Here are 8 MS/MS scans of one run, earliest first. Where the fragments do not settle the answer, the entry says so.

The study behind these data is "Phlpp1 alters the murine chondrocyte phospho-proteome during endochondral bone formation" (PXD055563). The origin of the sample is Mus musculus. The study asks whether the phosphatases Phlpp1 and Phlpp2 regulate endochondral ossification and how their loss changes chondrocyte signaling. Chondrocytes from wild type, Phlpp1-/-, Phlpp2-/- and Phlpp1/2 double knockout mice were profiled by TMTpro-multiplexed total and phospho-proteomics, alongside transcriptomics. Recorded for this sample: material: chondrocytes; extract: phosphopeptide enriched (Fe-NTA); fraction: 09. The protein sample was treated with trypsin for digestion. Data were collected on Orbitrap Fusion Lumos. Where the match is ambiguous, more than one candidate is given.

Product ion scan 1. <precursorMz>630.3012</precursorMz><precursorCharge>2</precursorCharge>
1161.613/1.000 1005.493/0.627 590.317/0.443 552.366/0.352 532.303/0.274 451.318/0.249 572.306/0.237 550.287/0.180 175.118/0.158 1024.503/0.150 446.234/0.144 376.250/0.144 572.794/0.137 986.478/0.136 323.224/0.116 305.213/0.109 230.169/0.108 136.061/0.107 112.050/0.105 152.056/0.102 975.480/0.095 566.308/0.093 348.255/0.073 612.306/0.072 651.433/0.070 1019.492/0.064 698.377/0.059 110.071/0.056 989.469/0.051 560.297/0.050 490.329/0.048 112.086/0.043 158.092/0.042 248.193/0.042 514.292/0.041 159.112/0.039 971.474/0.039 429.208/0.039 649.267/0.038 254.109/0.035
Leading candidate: [TMTpro]-ASS[Phospho]PSPSSR [0.50] or [TMTpro]-ASSPS[Phospho]PSSR [0.40] or [TMTpro]-AS[Phospho]SPSPSSR [0.05]
Protein: Kinesin-like protein KIF18B (Kif18b, Q6PFD6) | Organism: Mus musculus
Peaks accounted for under the best match: {"y1 +R": 175.118, "y4 +PSS": 446.234, "b1 +[TMTpro]-A": 376.250, "y1-17": 158.092, "y4-17": 429.208, "y6-18": 612.306, "b3-98": 532.303, "a1": 348.255, "Imm-R-17": 112.086, "intact tag": 305.213}

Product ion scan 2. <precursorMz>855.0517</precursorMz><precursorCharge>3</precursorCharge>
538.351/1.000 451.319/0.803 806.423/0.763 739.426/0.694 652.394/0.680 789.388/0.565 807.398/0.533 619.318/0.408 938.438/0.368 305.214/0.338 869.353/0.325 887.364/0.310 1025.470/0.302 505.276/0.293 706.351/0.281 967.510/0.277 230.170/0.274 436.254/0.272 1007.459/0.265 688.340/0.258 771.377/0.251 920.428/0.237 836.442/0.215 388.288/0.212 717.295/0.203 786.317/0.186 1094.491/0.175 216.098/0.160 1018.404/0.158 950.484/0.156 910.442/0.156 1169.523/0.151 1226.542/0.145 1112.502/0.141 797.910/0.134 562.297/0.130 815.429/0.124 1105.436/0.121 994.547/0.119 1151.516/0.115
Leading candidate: [TMTpro]-MS[Phospho]GGSTMSSGGGNTNNSNSK[TMTpro] [0.99]
Protein: LIM domain-binding protein 1 (Ldb1, P70662) | Organism: Mus musculus
Peaks accounted for: {"y1 +K[TMTpro]": 451.319, "y2 +S": 538.351, "y3 +N": 652.394, "y4 +S": 739.426, "y6 +NN": 967.510, "b1 +[TMTpro]-M": 436.254, "b4 +S[Phospho]GG": 717.295, "y5-17": 836.442, "y6-17": 950.484, "b2-98": 505.276, "b3-98": 562.297, "b4-98": 619.318, "b5-98": 706.351, "b5-18": 786.317, "b6-98": 807.398, "b6-18": 887.364, "b7-98": 938.438, "b7-18": 1018.404, "b8-98": 1025.470, "b8-18": 1105.436, "b9-98": 1112.502, "b10-98": 1169.523, "b11-98": 1226.542, "internal-NT": 216.098, "intact tag": 305.214}

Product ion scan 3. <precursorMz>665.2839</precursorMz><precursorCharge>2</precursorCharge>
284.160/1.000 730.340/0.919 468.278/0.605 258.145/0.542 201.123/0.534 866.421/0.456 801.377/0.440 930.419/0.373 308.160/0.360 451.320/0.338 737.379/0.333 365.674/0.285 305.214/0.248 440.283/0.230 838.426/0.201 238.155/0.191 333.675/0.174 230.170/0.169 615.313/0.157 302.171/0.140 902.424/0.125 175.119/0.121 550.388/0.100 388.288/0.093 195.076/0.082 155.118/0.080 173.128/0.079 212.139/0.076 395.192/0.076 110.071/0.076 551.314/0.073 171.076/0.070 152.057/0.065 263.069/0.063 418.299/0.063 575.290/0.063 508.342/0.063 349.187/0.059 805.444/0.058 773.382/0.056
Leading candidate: [TMTpro]-YM[Oxidation]DAETS[Phospho]L [0.95]
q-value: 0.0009 | Protein: Sodium bicarbonate cotransporter 3 (Slc4a7, Q8BTY2) | Organism: Mus musculus
Peaks accounted for: {"b1 +[TMTpro]-Y": 468.278, "b2 +M[Oxidation]": 615.313, "b3 +D": 730.340, "b4 +A": 801.377, "b5 +E": 930.419, "y2-98": 201.123, "y3-98": 302.171, "b2-64": 551.314, "b4-64": 737.379, "b5-64": 866.421, "a1": 440.283, "a4": 773.382, "a5": 902.424, "intact tag": 305.214}

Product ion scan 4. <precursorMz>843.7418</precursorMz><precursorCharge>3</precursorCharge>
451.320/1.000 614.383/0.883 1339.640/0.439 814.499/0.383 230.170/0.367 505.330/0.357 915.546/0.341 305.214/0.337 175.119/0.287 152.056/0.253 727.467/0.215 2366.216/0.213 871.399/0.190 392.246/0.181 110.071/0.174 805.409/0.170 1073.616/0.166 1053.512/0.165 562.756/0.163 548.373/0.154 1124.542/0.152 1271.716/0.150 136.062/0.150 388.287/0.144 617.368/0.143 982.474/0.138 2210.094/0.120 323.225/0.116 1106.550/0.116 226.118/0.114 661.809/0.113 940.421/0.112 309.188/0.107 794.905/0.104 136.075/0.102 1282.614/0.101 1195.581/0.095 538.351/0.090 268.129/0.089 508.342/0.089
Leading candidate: [TMTpro]-RSS[Phospho]SS[Phospho]STTPTSATSLYK[TMTpro] [0.20] or [TMTpro]-RS[Phospho]SSS[Phospho]STTPTSATSLYK[TMTpro] [0.15] or [TMTpro]-RSS[Phospho]SSSTT[Phospho]PTSATSLYK[TMTpro] [0.15] or [TMTpro]-RSS[Phospho]S[Phospho]SSTTPTSATSLYK[TMTpro] [0.10]
Peaks accounted for under the best match: {"y1 +K[TMTpro]": 451.320, "y2 +Y": 614.383, "y3 +L": 727.467, "y4 +S": 814.499, "y5 +T": 915.546, "y7 +SA": 1073.616, "y9 +PT": 1271.716, "b3-98": 617.368, "b3-98^2": 309.188, "b5-98": 871.399, "Imm-Y": 136.075, "intact tag": 305.214}

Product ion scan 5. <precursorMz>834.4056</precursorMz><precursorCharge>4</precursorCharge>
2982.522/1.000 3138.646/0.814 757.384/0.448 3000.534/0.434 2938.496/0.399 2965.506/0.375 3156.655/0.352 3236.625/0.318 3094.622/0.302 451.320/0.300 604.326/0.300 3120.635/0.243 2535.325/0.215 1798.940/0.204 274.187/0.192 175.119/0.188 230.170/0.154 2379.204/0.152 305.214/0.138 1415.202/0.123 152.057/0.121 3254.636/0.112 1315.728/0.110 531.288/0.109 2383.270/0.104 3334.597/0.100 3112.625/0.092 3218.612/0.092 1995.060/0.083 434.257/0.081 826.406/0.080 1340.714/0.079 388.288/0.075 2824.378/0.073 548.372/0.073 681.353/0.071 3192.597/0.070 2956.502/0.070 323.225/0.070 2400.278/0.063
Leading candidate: [TMTpro]-ETS[Phospho]PTRGEPVPAWEGK[TMTpro]S[Phospho]PEQEVR [0.70] or [TMTpro]-ET[Phospho]SPTRGEPVPAWEGK[TMTpro]S[Phospho]PEQEVR [0.15]
Protein: Microtubule-associated protein 1A (Map1a, Q9QYR6) | Organism: Mus musculus
Peaks accounted for under the best match: {"y1 +R": 175.119, "y2 +V": 274.187, "y4 +QE": 531.288, "y6 +PE": 757.384, "b1 +[TMTpro]-E": 434.257, "y7-98": 826.406, "y9-98": 1315.728, "y13-98": 1798.940, "y15-98": 1995.060, "y20-98": 2535.325, "b3-98": 604.326, "b10-98": 1340.714, "precursor": 3334.597, "intact tag": 305.214}

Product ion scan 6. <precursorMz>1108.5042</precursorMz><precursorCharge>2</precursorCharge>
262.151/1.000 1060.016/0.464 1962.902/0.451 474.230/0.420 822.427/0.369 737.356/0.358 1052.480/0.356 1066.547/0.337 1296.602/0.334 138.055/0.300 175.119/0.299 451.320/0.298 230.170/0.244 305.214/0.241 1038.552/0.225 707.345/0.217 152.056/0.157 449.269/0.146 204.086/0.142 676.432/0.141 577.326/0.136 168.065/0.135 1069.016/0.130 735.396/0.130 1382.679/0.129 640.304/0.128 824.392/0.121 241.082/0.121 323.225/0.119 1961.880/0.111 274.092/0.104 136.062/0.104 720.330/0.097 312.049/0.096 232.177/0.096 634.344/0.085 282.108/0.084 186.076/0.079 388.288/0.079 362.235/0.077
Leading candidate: [TMTpro]-GSQGTSPFPMSPPS[Phospho]PDSR [0.98]
Protein: Liprin-beta-1 (Ppfibp1, Q8C8U0) | Organism: Mus musculus
Peaks accounted for: {"y1 +R": 175.119, "y2 +S": 262.151, "y4 +PD": 474.230, "b1 +[TMTpro]-G": 362.235, "b2 +S": 449.269, "b3 +Q": 577.326, "b4 +G": 634.344, "b5 +T": 735.396, "b6 +S": 822.427, "b8 +PF": 1066.547, "y6-98": 640.304, "y7-98": 737.356, "y8-98": 824.392, "y10-98": 1052.480, "y12-98": 1296.602, "a8": 1038.552, "intact tag": 305.214}

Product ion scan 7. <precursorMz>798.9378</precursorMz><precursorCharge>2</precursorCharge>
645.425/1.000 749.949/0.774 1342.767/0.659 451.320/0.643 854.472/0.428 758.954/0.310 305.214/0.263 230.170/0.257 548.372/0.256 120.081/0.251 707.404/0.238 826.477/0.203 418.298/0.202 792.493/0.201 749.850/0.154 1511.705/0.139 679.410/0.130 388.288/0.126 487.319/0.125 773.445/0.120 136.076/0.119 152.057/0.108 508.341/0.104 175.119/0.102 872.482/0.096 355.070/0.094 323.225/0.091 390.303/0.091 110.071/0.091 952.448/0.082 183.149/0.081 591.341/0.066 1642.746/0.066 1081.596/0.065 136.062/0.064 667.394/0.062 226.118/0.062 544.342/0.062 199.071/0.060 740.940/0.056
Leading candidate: [TMTpro]-LS[Phospho]GYFPPK[TMTpro] [0.99]
Protein: Transcription factor IIIA (Gtf3a, Q8VHT7) | Organism: Mus musculus
Peaks accounted for: {"y1 +K[TMTpro]": 451.320, "y2 +P": 548.372, "y3 +P": 645.425, "y4 +F": 792.493, "b1 +[TMTpro]-L": 418.298, "b5": 952.448, "y7-98": 1081.596, "b2-98": 487.319, "b3-98": 544.342, "b4-98": 707.404, "b5-98": 854.472, "a1": 390.303, "precursor-98^2": 749.949, "Imm-F": 120.081, "Imm-Y": 136.076, "intact tag": 305.214}

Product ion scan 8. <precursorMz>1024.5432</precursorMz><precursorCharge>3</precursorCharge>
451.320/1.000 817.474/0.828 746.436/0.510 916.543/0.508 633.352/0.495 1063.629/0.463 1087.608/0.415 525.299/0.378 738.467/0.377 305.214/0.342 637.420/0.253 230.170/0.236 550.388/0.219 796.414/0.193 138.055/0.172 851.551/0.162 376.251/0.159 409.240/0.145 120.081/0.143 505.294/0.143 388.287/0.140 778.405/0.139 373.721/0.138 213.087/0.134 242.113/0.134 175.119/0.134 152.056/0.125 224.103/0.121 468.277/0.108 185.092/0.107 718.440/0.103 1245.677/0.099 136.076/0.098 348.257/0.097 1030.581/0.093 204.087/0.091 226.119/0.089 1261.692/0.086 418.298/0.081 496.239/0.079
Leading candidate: [TMTpro]-AEQLAVNGASLGPSIS[Phospho]EPDLTSVK[TMTpro] [0.75] or [TMTpro]-AEQLAVNGASLGPS[Phospho]ISEPDLTSVK[TMTpro] [0.20]
Protein: Tyrosine-protein phosphatase non-receptor type 14 (Ptpn14, Q62130) | Organism: Mus musculus
Peaks accounted for under the best match: {"y1 +K[TMTpro]": 451.320, "y2 +V": 550.388, "y3 +S": 637.420, "y4 +T": 738.467, "y5 +L": 851.551, "y7 +PD": 1063.629, "b1 +[TMTpro]-A": 376.251, "b2 +E": 505.294, "b3 +Q": 633.352, "b4 +L": 746.436, "b5 +A": 817.474, "b6 +V": 916.543, "b7 +N": 1030.581, "b8 +G": 1087.608, "b10 +AS": 1245.677, "y9-98": 1261.692, "a1": 348.257, "a4": 718.440, "internal-PS": 185.092, "internal-PD": 213.087, "internal-GPS-18": 224.103, "internal-GPS": 242.113, "intact tag": 305.214}